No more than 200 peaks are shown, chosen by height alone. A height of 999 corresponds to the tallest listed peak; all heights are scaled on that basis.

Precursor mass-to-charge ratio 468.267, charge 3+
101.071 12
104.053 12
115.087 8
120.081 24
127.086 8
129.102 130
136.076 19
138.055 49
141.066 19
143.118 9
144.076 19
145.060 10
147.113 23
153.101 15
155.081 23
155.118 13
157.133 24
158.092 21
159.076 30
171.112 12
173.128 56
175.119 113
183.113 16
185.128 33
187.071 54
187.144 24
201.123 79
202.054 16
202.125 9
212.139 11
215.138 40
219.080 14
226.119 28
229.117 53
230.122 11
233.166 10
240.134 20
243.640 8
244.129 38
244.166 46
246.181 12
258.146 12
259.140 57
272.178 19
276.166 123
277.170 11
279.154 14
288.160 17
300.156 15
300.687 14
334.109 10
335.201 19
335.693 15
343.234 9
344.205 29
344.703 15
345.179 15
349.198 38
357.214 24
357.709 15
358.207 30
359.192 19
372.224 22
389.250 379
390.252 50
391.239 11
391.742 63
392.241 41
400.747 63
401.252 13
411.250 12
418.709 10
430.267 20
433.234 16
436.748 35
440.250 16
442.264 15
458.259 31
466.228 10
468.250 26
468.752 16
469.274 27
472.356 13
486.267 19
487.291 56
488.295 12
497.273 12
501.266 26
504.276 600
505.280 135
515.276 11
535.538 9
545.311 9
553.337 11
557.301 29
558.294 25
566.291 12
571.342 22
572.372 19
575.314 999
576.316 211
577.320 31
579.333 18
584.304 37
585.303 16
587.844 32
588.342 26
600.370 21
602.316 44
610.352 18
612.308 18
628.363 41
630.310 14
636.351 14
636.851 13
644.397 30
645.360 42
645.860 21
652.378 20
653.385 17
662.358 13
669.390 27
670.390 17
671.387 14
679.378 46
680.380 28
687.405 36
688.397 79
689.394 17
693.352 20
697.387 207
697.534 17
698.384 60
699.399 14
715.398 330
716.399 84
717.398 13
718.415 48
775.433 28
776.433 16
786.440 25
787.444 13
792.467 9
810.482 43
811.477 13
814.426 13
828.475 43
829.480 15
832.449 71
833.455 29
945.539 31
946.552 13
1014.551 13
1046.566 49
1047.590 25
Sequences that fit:
  LDKTLGSIADLTR	very strong, 99%
Modifications: none
Intensity explained: 73%
Neutral mass: 1401.779 Da
Order not fixed by the main ion series: none
Annotated peaks: 143.118 (internal LG-CO); 145.060 (internal GS); 157.133 (internal IA-CO); 158.092 (y1-NH3); 159.076 (internal AD-CO); 171.112 (internal LG); 175.119 (y1); 185.128 (internal IA); 187.071 (internal AD); 187.144 (internal TL-CO); 201.123 (a2); 202.125 (a2 M+1); 215.138 (internal TL); 229.117 (b2); 230.122 (b2 M+1); 240.134 (internal LGS-H2O); 243.640 (y4-H2O++); 244.129 (y4-NH3++); 258.146 (internal LGS); 259.140 (y2-NH3); 276.166 (y2); 277.170 (y2 M+1); 279.154 (y5-H2O++); 288.160 (y5++); 300.156 (internal IAD); 335.693 (y6-H2O++); 343.234 (internal KTL); 345.179 (internal DKT); 349.198 (b7-H2O++); 357.214 (b3); 358.207 (b7++); 359.192 (internal TLGS); 372.224 (y3-NH3); 389.250 (y3); 390.252 (y3 M+1); 430.267 (a4); 440.250 (b4-H2O); 458.259 (b4); 486.267 (y4-H2O); 504.276 (y4); 505.280 (y4 M+1); 515.276 (y10-NH3++); 553.337 (b5-H2O); 557.301 (y5-H2O); 558.294 (y5-NH3); 571.342 (b5); 575.314 (y5); 576.316 (y5 M+1); 577.320 (y5 M+2); 579.333 (y11-NH3++); 587.844 (y11++); 588.342 (y11++ M+1); 600.370 (a6); 610.352 (b6-H2O); 628.363 (b6); 636.351 (y12-H2O++); 636.851 (y12-H2O++ M+1); 645.360 (y12++); 645.860 (y12++ M+1); 687.405 (a7); 688.397 (y6); 689.394 (y6 M+1); 697.387 (b7-H2O); 715.398 (b7); 716.399 (b7 M+1); 717.398 (b7 M+2); 775.433 (y7); 776.433 (y7 M+1); 810.482 (b8-H2O); 814.426 (y8-H2O); 828.475 (b8); 829.480 (b8 M+1); 832.449 (y8); 833.455 (y8 M+1); 945.539 (y9); 1014.551 (b10); 1046.566 (y10)

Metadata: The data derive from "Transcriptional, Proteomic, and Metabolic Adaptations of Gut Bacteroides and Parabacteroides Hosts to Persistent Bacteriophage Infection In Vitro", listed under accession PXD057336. The digestion used trypsin. How were the spectra acquired? On Orbitrap Exploris 480, using HCD.